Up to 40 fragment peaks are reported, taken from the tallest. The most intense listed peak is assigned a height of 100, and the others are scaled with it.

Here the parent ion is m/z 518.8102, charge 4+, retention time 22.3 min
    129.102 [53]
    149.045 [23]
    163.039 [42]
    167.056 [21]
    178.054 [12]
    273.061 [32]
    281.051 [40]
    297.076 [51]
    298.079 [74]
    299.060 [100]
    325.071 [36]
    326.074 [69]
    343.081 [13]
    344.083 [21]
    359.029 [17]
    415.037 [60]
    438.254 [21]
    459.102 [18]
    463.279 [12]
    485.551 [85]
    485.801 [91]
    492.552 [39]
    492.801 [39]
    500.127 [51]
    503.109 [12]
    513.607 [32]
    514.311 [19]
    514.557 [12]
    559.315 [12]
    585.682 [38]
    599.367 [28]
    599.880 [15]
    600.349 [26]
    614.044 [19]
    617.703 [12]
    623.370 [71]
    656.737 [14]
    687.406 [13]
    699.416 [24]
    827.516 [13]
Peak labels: y8++ 438.254, y10++ +IE 559.315, y11++ +K 623.370, y12++ +K 687.406, b6+ 600.349, b7+ +V 699.416, b8+ +K 827.516, b11++ +KIE 599.367, b16+++ 585.682, precursor-H2O++++ 514.311, precursor-NH3++++ 514.557
Putative peptide: SSRAVVVKKIETRDGKLVS (very likely)
Modifications: none | Elemental formula: C89H162N28O28 | Calculated mass: 2071.2113 Da | Precursor mass error: +0.2 ppm | Backbone bonds with an ion: 6 of 18 | Taxon: Homo sapiens | Precursor neutral mass: 2071.212 Da

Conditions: Origin (species): Homo sapiens. Experimental condition: genotype: CPE knockout. No enzymatic digestion preceded the measurement of these peptides. MS instrument: Orbitrap Exploris 480.